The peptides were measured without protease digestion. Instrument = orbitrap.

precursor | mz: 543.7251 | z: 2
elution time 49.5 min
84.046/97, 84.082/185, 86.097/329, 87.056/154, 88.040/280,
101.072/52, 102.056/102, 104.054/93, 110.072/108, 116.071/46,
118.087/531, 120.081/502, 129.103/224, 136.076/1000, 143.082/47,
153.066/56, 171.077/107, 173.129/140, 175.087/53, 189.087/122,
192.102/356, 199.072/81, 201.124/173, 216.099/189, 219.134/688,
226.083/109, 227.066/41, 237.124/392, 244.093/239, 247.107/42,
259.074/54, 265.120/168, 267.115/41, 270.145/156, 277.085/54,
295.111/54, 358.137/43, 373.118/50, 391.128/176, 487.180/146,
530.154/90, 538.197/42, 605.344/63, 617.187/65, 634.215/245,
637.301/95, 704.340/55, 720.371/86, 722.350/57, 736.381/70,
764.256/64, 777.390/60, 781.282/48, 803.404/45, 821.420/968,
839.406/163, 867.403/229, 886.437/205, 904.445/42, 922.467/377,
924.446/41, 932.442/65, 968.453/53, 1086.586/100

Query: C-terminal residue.
The residue is valine (V).

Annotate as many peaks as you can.
84.046: E-H2O immonium
87.056: a1
102.056: E immonium
104.054: M immonium
118.087: y1
120.081: F immonium
201.124: y2-H2O
216.099: a2
219.134: y2
226.083: b2-H2O
227.066: b2-NH3
244.093: b2
358.137: b3
373.118: internal NEM[+15.9949]-H2O
391.128: internal NEM[+15.9949]
487.180: b4
538.197: internal NEM[+15.9949]F
617.187: b5-NH3
634.215: b5
764.256: b6-NH3
781.282: b6

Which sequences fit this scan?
{"NENEM[+15.9949]FSTV": "very high, 99%"}

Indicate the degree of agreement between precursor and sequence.
Compared with the calculated m/z (543.7240), the error amounts to +1.9 ppm.

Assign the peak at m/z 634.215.
The signal at m/z 634.215 is annotated b5: the first 5 residues (NENEM), charge 1+.

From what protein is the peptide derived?
V-type proton ATPase 116 kDa subunit a 1 (ATP6V0A1, Q93050), residues 435 to 443.